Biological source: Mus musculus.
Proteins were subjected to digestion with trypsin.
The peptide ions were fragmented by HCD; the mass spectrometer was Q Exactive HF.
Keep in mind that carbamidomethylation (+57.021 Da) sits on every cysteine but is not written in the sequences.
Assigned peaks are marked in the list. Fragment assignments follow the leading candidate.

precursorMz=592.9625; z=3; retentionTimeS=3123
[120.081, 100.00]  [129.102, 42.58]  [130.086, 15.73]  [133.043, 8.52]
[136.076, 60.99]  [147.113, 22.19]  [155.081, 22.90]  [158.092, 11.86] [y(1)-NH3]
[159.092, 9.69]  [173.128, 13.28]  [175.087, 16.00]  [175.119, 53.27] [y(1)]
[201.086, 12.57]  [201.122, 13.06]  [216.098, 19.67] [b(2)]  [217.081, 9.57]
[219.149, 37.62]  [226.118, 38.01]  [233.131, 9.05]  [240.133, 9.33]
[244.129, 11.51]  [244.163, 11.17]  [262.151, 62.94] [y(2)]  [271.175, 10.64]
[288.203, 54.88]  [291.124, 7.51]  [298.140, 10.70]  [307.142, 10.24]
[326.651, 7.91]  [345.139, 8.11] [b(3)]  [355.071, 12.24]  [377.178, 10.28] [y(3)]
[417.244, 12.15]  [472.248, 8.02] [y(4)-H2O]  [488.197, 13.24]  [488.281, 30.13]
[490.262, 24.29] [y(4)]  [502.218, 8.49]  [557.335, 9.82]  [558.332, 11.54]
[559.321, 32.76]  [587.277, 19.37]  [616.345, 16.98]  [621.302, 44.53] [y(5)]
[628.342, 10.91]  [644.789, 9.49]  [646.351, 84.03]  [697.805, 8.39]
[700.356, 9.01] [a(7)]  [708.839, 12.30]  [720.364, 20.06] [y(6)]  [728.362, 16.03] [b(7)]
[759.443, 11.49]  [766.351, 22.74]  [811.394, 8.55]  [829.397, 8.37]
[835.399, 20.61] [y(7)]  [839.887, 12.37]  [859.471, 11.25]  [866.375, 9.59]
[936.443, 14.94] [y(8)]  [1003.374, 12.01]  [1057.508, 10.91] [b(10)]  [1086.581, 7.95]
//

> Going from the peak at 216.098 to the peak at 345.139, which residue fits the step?
The gap equals 129.041 and corresponds to glutamate (E), which has a residue mass of 129.043.

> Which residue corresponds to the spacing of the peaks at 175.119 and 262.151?
The observed gap, 87.032, agrees with the residue mass of serine (S), 87.032.

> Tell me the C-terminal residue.
Arginine, symbol R.

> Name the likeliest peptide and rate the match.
{"SQEKPASITDVMLDSR": "99%"}